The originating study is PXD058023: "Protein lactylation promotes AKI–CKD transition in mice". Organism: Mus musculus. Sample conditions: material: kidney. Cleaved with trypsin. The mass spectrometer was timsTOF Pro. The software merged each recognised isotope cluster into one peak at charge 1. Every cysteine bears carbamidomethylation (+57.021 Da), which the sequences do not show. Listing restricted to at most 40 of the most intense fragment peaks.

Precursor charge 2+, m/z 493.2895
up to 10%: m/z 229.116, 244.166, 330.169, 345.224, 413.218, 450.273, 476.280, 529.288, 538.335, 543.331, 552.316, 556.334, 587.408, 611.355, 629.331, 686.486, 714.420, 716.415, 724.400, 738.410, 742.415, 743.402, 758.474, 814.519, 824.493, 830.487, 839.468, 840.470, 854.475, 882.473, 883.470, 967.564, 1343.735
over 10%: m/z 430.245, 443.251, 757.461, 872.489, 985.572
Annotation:
b(2)	229.116
y(2)	244.166
DK(+86.04) internal	330.169
y(3)-NH3	413.218
y(3)	430.245
b(3)	443.251
y(4)	543.331
b(4)	556.334
K(+86.04)IWP internal	611.355
DK(+86.04)IW internal	629.331
a(5)	714.420
b(5)-H2O	724.400
b(5)	742.415
y(5)	757.461
b(6)	839.468
y(6)-H2O	854.475
y(6)	872.489
parent	985.572
Best hit: IDK(+86.04)IWPK
Conf.: 45%
Next best: LDK(+86.04)IWPK [45%]
The I/L forms fit the peaks equally well.
Observed mass: 984.564 Da